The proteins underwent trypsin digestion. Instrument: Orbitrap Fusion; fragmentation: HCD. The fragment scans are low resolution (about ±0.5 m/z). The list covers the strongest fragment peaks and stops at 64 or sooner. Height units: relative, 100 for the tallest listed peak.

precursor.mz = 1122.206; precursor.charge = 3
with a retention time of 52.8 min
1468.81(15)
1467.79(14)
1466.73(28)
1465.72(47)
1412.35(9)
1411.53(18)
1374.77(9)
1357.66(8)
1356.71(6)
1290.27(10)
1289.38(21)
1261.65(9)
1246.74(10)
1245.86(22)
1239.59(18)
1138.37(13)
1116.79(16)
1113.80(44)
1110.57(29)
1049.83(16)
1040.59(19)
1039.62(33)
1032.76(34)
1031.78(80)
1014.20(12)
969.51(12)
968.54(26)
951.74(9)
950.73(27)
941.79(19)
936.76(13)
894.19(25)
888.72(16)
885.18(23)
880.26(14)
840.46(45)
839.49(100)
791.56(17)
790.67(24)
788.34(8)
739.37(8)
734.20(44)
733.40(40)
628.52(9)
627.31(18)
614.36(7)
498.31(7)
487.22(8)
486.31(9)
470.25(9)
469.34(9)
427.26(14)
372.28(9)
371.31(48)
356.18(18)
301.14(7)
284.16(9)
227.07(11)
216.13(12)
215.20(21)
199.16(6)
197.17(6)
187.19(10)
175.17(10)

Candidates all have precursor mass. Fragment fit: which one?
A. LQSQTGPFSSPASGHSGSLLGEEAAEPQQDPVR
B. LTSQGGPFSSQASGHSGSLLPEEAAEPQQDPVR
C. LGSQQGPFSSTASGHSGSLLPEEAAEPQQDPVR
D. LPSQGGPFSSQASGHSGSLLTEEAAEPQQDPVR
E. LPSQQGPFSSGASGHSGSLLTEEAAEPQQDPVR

The answer is B.

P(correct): 99%
Interpreted peaks: 839.49 [y7] | 371.31 [y3] | 1465.72 [y13] | 840.46 [y7 iso1] | 733.40 [y13²⁺] | 1039.62 [y9] | 1110.57 [y10] | 1466.73 [y13 iso1] | 950.73 [b20²⁺] | 968.54 [y8] | 894.19 [b19²⁺] | 885.18 [b19-H2O²⁺] | 1245.86 [y24²⁺] | 215.20 [b2] | 1289.38 [y25²⁺] | 1040.59 [y9 iso1] | 1239.59 [y11] | 1411.53 [y27²⁺] | 1138.37 [y22²⁺] | 969.51 [y8 iso1] | 175.17 [y1] | 187.19 [a2] | 372.28 [y3 iso1] | 470.25 [b5-NH3] | 469.34 [b5-H2O or y4-NH3] | 284.16 [b3-H2O] | 486.31 [y4] | 788.34 [b8] | 614.36 [y5] | 197.17 [b2-H2O]